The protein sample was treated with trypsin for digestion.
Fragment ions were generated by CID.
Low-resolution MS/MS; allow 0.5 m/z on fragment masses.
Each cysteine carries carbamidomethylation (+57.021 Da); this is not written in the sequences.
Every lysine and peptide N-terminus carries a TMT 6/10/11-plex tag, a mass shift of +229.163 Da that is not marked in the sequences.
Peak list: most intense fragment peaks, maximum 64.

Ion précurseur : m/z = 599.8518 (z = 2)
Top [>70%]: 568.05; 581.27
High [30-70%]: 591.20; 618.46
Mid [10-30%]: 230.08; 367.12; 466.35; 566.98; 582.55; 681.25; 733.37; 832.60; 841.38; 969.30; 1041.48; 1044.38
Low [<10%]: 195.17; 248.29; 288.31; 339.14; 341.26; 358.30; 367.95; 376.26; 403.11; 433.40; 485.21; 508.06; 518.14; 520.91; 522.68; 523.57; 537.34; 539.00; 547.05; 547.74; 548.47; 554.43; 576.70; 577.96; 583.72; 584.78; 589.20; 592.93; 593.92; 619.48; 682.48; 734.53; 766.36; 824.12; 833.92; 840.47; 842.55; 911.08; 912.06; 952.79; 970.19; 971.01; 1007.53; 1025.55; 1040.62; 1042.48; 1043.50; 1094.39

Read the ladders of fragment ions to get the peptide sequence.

Neutral precursor mass: 1197.689 Da, from m/z 599.8518 at charge 2+.

We read the y series from the C-terminus, starting from water plus a proton (19.018):
y1 376.26: +357.24 = K(+229.16)
y2 433.40: +57.14 = G
y4 618.46: +185.06 = a gap that could be A + N, or G + Q
y5 733.37: +114.91 = D
y6 832.60: +99.23 = V
Subtract the last y ion from the whole peptide (MH+): 366.10 = H with the terminal +229.16

b-ion series, N-terminus onward, starting at 1.007 (a proton):
b1 367.12: +366.11 = H with the terminal +229.16
b2 466.35: +99.23 = V
b3 581.27: +114.92 = D
b5 766.36: +185.09 = a gap that could be A + N, or G + Q
From the last b ion to the whole peptide (MH+, less water): 414.33 = a gap that could be G + K(+229.16)

So far the sequence reads HVD[gap 185.09]GK, with masses in place of the unread parts.

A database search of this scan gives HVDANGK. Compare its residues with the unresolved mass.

- AN: calculated 185.080, observed 185.09
Total: 1197.687 Da calculated, 1197.689 Da from the precursor.

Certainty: 0.99
Fragment annotation: a(1) (339.14) | b(1) (367.12) | b(1) isotope (367.95) | y(1) (376.26) | y(2) (433.40) | b(2) (466.35) | b(3) (581.27) | parent-18^2 (591.20) | y(4) (618.46) | y(4) isotope (619.48) | y(5) (733.37) | y(5) isotope (734.53) | b(5) (766.36) | y(6) (832.60)